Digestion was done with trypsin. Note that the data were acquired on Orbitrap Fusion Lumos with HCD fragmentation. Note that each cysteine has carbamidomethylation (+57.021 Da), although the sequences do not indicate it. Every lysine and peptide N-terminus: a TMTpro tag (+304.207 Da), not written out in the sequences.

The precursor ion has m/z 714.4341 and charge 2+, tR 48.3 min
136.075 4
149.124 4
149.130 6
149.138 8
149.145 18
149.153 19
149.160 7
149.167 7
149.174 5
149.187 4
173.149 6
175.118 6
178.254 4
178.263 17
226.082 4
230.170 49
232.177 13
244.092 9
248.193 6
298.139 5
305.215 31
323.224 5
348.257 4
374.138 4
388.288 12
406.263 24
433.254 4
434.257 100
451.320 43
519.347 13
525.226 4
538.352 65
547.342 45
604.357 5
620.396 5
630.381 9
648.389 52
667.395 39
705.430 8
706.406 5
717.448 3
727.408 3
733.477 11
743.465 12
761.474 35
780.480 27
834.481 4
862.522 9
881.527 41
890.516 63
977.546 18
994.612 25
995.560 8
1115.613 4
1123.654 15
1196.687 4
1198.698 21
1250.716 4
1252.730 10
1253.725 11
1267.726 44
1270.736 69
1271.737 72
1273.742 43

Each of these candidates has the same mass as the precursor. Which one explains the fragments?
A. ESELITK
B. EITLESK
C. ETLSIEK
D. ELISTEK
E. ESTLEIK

Pick B, EITLESK.

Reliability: high
Marked peaks:
b1	434.257
y2	538.352
b5	890.516
b3	648.389
b2	547.342
y1	451.320
y5	881.527
y3	667.395
b4	761.474
cleaved tag	305.215
y4	780.480
y6	994.612
a1	406.263
b6	977.546
a2	519.347
b4-H2O	743.465
a4	733.477
a5	862.522
b3-H2O	630.381
precursor-H2O++	705.430
a3	620.396